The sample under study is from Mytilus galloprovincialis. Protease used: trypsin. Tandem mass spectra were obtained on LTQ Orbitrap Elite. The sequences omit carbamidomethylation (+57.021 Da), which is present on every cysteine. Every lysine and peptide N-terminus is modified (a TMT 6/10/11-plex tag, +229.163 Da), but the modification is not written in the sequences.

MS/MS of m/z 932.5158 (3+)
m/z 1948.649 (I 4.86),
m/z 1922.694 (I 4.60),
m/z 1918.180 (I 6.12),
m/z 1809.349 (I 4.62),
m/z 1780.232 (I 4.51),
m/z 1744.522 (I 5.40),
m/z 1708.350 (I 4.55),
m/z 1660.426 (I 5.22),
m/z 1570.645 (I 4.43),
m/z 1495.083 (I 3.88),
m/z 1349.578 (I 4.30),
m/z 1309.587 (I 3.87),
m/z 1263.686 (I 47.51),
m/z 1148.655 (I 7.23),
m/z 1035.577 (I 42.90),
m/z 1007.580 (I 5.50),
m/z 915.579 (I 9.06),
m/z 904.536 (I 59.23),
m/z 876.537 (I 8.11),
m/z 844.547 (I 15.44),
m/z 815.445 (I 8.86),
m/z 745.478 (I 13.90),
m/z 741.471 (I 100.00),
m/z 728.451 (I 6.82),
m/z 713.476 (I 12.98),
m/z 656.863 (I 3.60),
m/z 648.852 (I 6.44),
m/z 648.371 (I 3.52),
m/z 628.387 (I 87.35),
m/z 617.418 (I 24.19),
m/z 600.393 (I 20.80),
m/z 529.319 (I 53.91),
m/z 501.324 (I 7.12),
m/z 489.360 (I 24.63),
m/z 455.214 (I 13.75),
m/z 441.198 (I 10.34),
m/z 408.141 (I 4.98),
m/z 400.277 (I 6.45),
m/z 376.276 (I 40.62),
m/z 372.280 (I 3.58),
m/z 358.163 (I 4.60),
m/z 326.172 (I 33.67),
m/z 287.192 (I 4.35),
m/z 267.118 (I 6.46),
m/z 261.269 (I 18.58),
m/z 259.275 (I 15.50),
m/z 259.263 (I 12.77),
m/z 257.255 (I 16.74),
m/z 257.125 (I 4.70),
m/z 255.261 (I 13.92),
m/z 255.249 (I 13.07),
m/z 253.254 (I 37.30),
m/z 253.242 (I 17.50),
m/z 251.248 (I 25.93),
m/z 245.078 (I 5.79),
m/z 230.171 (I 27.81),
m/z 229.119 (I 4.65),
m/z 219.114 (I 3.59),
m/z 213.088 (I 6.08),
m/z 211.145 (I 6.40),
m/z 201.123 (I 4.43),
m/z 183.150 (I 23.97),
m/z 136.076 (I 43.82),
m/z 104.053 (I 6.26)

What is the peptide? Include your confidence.
GLEVIYMIDPIDEYAVQQLK
Match probability: 0.99
Not ruled out: none close

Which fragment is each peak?
imm M 104.053; imm Y 136.076; internal-PI-CO 183.150; internal-EV-CO 201.123; internal-PI 211.145; internal-DP 213.088; internal-EV 229.119; intact tag 230.171; internal-DE 245.078; internal-QQ 257.125; b1 287.192; internal-IDP 326.172; internal-IDE 358.163; a2 372.280; y1 376.276; b2 400.277; internal-DEY 408.141; internal-DPID 441.198; internal-PIDE 455.214; y2 489.360; a3 501.324; b3 529.319; y3-NH3 600.393; y3 617.418; b4 628.387; a5 713.476; y4-NH3 728.451; b5 741.471; y4 745.478; y12-H2O^2+ 815.445; y5 844.547; a6 876.537; b6 904.536; y6 915.579; a7 1007.580; b7 1035.577; b8 1148.655; b9 1263.686

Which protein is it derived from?
Heat shock protein 90 (hsp90-2, C0Z203), residues 507 to 526; number of other genes with the same peptide: 1.

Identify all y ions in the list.
y1, y2, y3, y4, y5 and y6.

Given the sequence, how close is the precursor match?
The deviation from the calculated m/z of 932.5150 is +0.8 ppm.